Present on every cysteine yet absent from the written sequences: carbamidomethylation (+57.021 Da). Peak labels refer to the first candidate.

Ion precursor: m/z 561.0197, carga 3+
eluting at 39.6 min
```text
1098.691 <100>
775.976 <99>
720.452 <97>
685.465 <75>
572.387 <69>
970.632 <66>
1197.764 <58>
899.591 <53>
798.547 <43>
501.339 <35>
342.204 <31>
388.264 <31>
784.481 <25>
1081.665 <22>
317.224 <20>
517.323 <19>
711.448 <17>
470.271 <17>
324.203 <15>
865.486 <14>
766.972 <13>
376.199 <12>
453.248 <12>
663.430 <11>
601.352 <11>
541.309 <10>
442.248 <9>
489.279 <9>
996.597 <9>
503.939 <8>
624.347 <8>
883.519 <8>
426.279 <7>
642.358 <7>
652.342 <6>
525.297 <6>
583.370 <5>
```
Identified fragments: y3 +GLK 317.224; y5 +LA 501.339; y6 +A 572.387; y7 +L 685.465; y8 +L 798.547; y9 +T 899.591; y10 +A 970.632; y11 +Q 1098.691; y12 +V 1197.764; y13^2+ +K 663.430; y15^2+ +GG 720.452; y16^2+ +Q 784.481; b9^2+ 442.248; b10 +L 996.597; y11-NH3 1081.665; y15-H2O^2+ 711.448; y16-NH3^2+ 775.976; b9-H2O 865.486
Top candidate: LQGGKVQATLLALAGLK (99%)
Calculated monoisotopic mass: 1680.0298 Da; Precursor error: +4.4 ppm; Explained intensity: 78%; Backbone bonds with an ion: 12 of 16; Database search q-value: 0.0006; Precursor neutral mass: 1680.037 Da

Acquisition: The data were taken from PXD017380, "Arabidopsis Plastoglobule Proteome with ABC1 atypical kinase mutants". Biological source: Arabidopsis thaliana. Experimental condition: strain: Col-0; time: 2.5 weeks growth; medium: soil, 16 hour photoperiod. Peptides were produced with trypsin as the protease. MS/MS acquired on Q Exactive.